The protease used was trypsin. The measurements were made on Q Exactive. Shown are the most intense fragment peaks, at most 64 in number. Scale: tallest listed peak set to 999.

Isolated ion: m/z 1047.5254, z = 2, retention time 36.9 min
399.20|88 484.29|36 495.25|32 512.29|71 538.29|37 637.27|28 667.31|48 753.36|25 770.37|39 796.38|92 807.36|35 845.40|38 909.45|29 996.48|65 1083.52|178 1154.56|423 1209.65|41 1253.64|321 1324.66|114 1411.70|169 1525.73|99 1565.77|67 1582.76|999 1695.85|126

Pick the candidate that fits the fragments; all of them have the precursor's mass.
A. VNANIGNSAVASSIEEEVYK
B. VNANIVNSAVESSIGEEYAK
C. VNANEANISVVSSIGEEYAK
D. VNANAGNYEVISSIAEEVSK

VNANIGNSAVASSIEEEVYK, option A. Matching the b and y ions to the spectrum gives 14 for A, 3 for B, 2 for C and 2 for D.

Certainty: secure
Matched peaks:
y15	1582.76
y10	1154.56
y11	1253.64
y9	1083.52
y13	1411.70
y16	1695.85
y12	1324.66
y14	1525.73
y6	796.38
b4	399.20
y8	996.48
b8	770.37
y4	538.29
b5-NH3	495.25
y7	909.45
b8-NH3	753.36